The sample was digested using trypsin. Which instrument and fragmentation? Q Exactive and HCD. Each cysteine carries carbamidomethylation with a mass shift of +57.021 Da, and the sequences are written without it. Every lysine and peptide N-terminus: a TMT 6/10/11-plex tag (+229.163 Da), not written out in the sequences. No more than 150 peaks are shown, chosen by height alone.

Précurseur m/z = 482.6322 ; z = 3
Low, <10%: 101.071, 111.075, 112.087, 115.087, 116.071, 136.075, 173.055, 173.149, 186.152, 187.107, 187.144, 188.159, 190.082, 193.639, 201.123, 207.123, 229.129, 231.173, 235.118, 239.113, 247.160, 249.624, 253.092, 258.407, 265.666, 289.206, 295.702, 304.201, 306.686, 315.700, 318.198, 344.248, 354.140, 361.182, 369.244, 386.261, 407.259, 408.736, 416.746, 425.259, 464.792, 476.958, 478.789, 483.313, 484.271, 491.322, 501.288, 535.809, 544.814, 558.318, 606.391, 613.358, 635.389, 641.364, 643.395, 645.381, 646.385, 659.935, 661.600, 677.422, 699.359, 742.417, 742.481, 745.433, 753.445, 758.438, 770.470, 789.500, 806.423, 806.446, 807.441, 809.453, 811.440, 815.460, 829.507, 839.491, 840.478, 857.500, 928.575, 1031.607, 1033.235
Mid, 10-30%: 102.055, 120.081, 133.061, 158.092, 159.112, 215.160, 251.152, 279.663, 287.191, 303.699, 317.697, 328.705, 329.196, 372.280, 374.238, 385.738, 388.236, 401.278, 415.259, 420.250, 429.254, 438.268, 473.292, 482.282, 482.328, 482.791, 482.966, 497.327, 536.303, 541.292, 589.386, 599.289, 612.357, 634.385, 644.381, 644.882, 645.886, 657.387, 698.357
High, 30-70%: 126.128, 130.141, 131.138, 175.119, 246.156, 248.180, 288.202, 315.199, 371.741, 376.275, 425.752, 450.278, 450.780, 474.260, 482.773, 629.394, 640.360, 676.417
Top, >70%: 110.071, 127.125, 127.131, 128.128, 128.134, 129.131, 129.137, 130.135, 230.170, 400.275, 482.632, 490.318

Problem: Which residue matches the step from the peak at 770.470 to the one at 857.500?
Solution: The observed gap, 87.030, agrees with the residue mass of serine (S), 87.032.

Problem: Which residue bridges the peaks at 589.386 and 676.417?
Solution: Delta = 87.031; match: serine (S) (residue mass 87.032).

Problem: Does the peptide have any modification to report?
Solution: Nope.

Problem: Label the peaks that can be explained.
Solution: 112.09 is imm R-NH3, 126.13 is reporter ion, 127.13 is reporter ion, 127.13 is reporter ion, 128.13 is reporter ion, 128.13 is reporter ion, 129.13 is reporter ion, 129.14 is reporter ion, 130.14 is reporter ion, 130.14 is reporter ion, 131.14 is reporter ion, 193.64 is b1^2, 230.17 is tag ion, 231.17 is tag ion 13C, 251.15 is b2^2, 279.66 is b3^2, 329.20 is b4^2, 376.28 is y1, 385.74 is b5^2, 420.25 is b6-H2O^2, 429.25 is b6^2, 476.96 is precursor-NH3^3, 478.79 is b7^2, 482.63 is precursor^3, 482.97 is precursor^3 13C, 484.27 is b2-NH3, 490.32 is y2, 491.32 is y2 13C, 535.81 is b8^2, 541.29 is b3-NH3, 558.32 is b3, 589.39 is y3, 629.39 is a4, 640.36 is b4-NH3, 641.36 is b4-NH3 13C, 657.39 is b4, 676.42 is y4, 677.42 is y4 13C, 753.45 is b5-NH3, 770.47 is b5, 789.50 is y5, 829.51 is a6, 839.49 is b6-H2O, 840.48 is b6-NH3, 857.50 is b6

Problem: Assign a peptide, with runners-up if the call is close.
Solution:
1) RDGVISVNK 99%

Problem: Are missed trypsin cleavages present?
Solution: Cleavage did not occur after R1; the total is 1.

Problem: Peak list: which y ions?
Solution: y1, y2, y3, y4 and y5.